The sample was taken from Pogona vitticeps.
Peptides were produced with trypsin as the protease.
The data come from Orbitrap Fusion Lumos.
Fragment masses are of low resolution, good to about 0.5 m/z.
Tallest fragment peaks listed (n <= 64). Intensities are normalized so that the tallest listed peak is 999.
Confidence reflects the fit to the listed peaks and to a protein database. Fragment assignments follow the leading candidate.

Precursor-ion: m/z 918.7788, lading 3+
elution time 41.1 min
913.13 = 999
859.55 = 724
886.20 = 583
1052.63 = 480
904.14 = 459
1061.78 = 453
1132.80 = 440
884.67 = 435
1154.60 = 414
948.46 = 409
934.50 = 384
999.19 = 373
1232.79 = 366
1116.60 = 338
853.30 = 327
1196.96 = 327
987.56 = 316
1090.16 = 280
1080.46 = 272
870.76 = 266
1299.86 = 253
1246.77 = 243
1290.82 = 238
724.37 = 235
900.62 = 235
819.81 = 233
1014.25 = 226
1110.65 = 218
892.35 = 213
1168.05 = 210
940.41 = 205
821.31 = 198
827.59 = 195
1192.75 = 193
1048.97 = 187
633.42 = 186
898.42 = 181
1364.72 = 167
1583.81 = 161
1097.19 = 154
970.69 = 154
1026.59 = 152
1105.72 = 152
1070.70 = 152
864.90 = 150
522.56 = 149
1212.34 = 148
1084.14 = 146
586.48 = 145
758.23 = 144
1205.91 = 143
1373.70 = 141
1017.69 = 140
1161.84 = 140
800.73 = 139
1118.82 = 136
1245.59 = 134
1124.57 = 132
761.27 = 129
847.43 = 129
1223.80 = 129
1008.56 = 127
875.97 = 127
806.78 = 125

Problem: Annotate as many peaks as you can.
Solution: 633.42 y7; 859.55 y9; 987.56 y10; 1116.60 y11; 1245.59 y12; 1373.70 y13; 1583.81 y15; 934.50 y17^2; 999.19 y18^2; 1205.91 y22^2; 758.23 b7; 522.56 b9^2; 586.48 b10^2; 819.81 b14^2; 884.67 b15^2; 948.46 b16^2; 1061.78 b18^2; 1097.19 b19^2; 1132.80 b20^2; 1168.05 b21^2; 1196.96 b22^2; 1290.82 b24^2; 1026.59 b9-17; 1154.60 b10-17; 1052.63 b18-18^2; 913.13 precursor-18^3

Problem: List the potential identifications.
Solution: SWAAGREERQPLQEEQPEAAAGTSR (99%)

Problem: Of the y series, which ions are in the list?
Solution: y7, y9, y10, y11, y12, y13, y15, y17, y18 and y22.

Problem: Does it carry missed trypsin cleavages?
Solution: Uncut after R6 and R9; total 2.

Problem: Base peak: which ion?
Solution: The signal at m/z 913.13 is annotated precursor-18^3: the whole peptide after loss of water.

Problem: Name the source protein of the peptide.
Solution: Neurosecretory protein VGF (VGF, A0A6J0TCD3), residues 208 to 232.